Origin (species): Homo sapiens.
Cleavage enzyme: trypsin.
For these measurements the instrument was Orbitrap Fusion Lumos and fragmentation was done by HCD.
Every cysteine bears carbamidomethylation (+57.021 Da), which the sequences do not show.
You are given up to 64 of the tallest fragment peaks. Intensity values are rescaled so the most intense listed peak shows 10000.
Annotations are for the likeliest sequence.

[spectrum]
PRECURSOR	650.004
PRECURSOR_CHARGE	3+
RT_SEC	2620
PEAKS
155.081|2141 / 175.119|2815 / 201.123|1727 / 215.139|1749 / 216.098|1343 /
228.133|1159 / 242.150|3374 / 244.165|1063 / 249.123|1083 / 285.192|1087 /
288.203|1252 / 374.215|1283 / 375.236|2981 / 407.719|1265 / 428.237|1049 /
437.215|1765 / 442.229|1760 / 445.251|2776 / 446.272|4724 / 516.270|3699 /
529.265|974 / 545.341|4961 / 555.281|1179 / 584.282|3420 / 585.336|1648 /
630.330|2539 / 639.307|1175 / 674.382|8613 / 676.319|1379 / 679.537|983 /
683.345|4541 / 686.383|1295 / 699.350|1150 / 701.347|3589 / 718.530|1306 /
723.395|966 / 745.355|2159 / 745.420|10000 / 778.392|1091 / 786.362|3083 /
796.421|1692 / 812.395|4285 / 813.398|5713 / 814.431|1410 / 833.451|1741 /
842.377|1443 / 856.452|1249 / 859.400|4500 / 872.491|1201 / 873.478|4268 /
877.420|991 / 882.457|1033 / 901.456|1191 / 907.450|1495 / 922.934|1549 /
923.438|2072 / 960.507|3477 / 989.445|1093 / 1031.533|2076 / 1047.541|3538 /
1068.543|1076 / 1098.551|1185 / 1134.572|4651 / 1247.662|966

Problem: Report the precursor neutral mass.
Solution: Evaluating 3 × (m/z − 1.00728) gives 1946.990 Da.

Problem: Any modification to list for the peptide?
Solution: No, there is none to report.

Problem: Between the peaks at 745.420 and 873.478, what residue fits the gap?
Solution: The spacing of 128.058 matches glutamine (Q), whose residue mass is 128.059.

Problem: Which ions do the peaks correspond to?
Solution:
y1 +R	175.12
y2 +L	288.20
y3 +S	375.24
y4 +A	446.27
y5 +V	545.34
y6 +E	674.38
y7 +A	745.42
y8 +Q	873.48
y9 +S	960.51
y10 +S	1047.54
y11 +S	1134.57
y12 +L	1247.66
b2 +LQ	242.15
b7	701.35
b8 +L	814.43
b9 +S	901.46
y8-NH3	856.45
y8-H2O++	428.24
b8-H2O	796.42
internal-LS	201.12
internal-SQ	216.10

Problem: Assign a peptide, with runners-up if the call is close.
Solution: LQTSEAALSSSQAEVASLR
Reliability: 0.99
Runners-up: none
Likely co-fragmented peptide: HDIAFVEFENDGQAGAAR (3+, m/z 649.64): y4 374.22, b4 437.22, y5 445.25, b5 584.28, y7 630.33, y8 745.36, b7 812.40, y9 859.40